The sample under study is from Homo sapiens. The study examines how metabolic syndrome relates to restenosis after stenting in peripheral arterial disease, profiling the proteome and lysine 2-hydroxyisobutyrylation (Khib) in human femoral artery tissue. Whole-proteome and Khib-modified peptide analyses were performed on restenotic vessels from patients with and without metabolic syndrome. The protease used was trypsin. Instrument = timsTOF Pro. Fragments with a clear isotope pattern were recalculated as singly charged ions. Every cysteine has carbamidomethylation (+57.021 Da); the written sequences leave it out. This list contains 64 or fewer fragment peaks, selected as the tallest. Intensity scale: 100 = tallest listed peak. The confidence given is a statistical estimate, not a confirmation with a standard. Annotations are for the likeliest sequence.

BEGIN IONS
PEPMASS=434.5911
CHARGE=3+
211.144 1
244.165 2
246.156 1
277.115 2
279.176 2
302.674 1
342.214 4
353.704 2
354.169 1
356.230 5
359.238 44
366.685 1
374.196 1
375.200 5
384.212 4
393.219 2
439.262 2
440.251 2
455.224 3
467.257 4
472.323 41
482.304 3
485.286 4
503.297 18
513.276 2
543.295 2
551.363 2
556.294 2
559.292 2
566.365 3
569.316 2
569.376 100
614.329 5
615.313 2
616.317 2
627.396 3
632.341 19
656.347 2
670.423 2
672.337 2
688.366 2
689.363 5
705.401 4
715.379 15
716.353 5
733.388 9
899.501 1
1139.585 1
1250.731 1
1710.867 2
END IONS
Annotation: internal-PI 211.144, y2 246.156, y3-NH3 342.214, b3 356.230, y3 359.238, internal-NLF 375.200, y4 472.323, b4-H2O 485.286, b4 503.297, y5 569.376, b5-H2O 614.329, b5-NH3 615.313, b5 632.341, y6 670.423, b6-H2O 715.379, b6 733.388
Candidate peptides:
1. KNLFETPILAR - 0.99
Mods: none; Formula: C60H100N16O16; Bond coverage: 7 of 10; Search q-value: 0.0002; Protein: Lactadherin (MFGE8, Q08431); Order not shown by the fragments: K1-L3, A10-R11